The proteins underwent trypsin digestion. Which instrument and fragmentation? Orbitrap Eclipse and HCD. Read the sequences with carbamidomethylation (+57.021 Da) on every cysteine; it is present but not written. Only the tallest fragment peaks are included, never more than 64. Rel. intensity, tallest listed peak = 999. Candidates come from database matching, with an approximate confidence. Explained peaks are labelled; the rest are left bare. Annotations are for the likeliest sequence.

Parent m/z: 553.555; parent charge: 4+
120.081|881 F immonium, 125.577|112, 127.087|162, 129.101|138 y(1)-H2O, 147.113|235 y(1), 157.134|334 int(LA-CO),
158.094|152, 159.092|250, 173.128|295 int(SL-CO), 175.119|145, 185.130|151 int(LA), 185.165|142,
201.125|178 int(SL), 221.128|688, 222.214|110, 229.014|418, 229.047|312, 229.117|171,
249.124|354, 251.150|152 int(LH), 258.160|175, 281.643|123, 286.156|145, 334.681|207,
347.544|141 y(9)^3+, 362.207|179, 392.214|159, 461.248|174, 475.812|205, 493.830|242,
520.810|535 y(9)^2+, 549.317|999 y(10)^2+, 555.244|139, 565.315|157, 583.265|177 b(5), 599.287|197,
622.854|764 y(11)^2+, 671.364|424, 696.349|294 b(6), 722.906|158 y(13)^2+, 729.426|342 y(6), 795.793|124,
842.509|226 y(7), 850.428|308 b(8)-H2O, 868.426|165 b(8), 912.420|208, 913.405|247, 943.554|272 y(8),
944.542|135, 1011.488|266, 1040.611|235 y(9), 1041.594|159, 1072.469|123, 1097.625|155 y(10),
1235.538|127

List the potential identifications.
  MSLHNLATVFGPTLLRPSEK: high

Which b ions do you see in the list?
b5, b6 and b8.

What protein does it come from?
Breakpoint cluster region protein (BCR, P11274), residues 1198 to 1217.